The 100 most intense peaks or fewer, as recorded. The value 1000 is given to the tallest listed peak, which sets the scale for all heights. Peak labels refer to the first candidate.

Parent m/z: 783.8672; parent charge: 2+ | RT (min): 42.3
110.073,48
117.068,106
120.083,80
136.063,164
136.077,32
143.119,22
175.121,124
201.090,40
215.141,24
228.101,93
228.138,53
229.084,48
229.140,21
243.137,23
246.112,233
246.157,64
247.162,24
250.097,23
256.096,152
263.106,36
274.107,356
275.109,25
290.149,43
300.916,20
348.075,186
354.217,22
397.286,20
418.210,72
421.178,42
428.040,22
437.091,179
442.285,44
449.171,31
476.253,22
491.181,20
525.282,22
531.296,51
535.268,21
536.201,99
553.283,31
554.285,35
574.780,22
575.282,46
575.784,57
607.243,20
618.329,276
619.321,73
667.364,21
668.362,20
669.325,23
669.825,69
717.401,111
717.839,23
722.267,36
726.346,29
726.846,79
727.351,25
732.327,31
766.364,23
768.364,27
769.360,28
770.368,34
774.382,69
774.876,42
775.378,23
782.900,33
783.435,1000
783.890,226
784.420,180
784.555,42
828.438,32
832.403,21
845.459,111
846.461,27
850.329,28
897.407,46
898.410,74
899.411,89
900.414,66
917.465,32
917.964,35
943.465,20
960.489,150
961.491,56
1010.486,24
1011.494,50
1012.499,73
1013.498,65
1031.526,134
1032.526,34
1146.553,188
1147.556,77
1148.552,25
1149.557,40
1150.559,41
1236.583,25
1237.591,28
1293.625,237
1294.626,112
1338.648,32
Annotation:
y1+: 175.121
y2+: 290.149
y3+: 418.210
y4+: 531.296
y5+: 618.329
y6+: 717.401
y7+: 845.459
y8+: 960.489
y9+: 1031.526
y10+: 1146.553
y11+: 1293.625
b2+: 274.107
b3+: 421.178
b4+: 536.201
b5+: 607.243
b6+: 722.267
b7+: 850.329
y7-NH3+: 828.438
y8-NH3+: 943.465
b2-H2O+: 256.096
a1+: 117.068
a2+: 246.112
QV internal: 228.138
FD internal: 263.106
FDAD internal: 449.171
imm. F: 120.083
b2+ isotope: 275.109
y7+ isotope: 846.461
y8+ isotope: 961.491
y9+ isotope: 1032.526
y10+ isotope: 1147.556
y10+ 2nd isotope: 1148.552
y11+ isotope: 1294.626
Proposed sequence: [Carbamidomethyl]-SEFDADQVSLQDR
Reliability: more likely than not
Other candidates: SE[Carbamidomethyl]FDADQVSLQDR (less likely)

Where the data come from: Experimental condition: material: bacterial cells; medium: meat simulation medium; time: exponential growth phase. Enzyme used for proteolysis: trypsin. MS2 spectra: HCD, acquired on Q Exactive HF-X.